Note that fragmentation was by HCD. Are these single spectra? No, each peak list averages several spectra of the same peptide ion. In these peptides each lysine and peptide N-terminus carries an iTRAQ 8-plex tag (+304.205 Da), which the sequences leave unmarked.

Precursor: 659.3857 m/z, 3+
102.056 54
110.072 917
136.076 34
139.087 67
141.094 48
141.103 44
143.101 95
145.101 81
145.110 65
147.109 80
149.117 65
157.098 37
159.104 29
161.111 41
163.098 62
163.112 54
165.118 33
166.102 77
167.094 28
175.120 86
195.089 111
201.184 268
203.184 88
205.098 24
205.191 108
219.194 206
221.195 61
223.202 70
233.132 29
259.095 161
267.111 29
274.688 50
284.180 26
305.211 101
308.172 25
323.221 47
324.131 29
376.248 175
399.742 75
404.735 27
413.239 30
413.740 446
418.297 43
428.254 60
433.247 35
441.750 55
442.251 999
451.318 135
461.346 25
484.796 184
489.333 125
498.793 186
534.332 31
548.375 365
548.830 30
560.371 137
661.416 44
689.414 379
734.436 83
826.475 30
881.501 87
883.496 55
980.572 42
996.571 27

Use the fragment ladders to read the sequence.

Precursor record: m/z 659.3857 | charge 3+ | neutral mass 1975.135 Da.

Take water plus a proton (19.018) as the start and read the y series from the C-terminus:
y1 451.318: +432.300 = K(+304.21)
y2 548.375: +97.057 = P
y? 734.436: +186.061 = tentatively W, or A + D, or E + G, order unknown
y? 881.501: +147.065 = F
y? 980.572: +99.071 = V
Step from the last y ion to MH+: 995.57 = a stretch that the mass alone does not identify

The b ions, taken from the N-terminus, build up from a proton (1.007):
b1 376.248: +375.241 = A with the terminal +304.21
b2 489.333: +113.085 = L/I
b3 560.371: +71.038 = A
b4 689.414: +129.043 = E
b5 826.475: +137.061 = H
b6 883.496: +57.021 = G
b7 996.571: +113.075 = L/I

Combined: ALAEHGLVF[186.061 Da]PK. These steps give only the mass of each gap. Any L could be I.

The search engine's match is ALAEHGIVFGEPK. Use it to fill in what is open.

186.061: GE, 186.064 by calculation
Whole peptide: calculated 1975.135 Da, measured 1975.135.

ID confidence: 0.99
Fragment annotation:
imm(E): 102.056
imm(H): 110.072
HG-CO internal: 167.094
HG internal: 195.089
FG internal: 205.098
EH internal: 267.111
y2++: 274.688
intact tag: 305.211
HGI internal: 308.172
EHG internal: 324.131
b1: 376.248
b5-H2O++: 404.735
b5++: 413.740
b6-H2O++: 433.247
b6++: 442.251
y1: 451.318
a2: 461.346
b2: 489.333
b7++: 498.793
y2: 548.375
b3: 560.371
a4: 661.416
b4: 689.414
y4: 734.436
b5: 826.475
y5: 881.501
b6: 883.496
y6: 980.572
b7: 996.571